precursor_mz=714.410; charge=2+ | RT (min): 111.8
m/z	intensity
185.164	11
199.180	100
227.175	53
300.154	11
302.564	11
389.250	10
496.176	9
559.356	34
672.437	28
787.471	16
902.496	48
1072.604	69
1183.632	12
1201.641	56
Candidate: LLEGLDDIGLTLR
Match probability: 0.99
Theoretical neutral mass: 1426.8031 Da | Backbone bonds with an ion: 7 of 12 | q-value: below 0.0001 | Order not fixed by the main ion series: G4-L5, G9-L10, T11-R13
Marked peaks: [(389.250, "y3"), (559.356, "y5"), (672.437, "y6"), (787.471, "y7"), (902.496, "y8"), (1072.604, "y10"), (1201.641, "y11"), (227.175, "b2"), (1183.632, "y11-H2O"), (199.180, "a2"), (300.154, "internal-LEG")]

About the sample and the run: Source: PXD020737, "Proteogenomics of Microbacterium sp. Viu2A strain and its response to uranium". The sample derives from Microbacterium sp. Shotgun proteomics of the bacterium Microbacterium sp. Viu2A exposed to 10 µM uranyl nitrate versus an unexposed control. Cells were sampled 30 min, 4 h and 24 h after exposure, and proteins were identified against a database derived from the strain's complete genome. Sample conditions: strain: Viu2A. Digestion of the proteins employed trypsin. The peptides were measured on Q Exactive HF.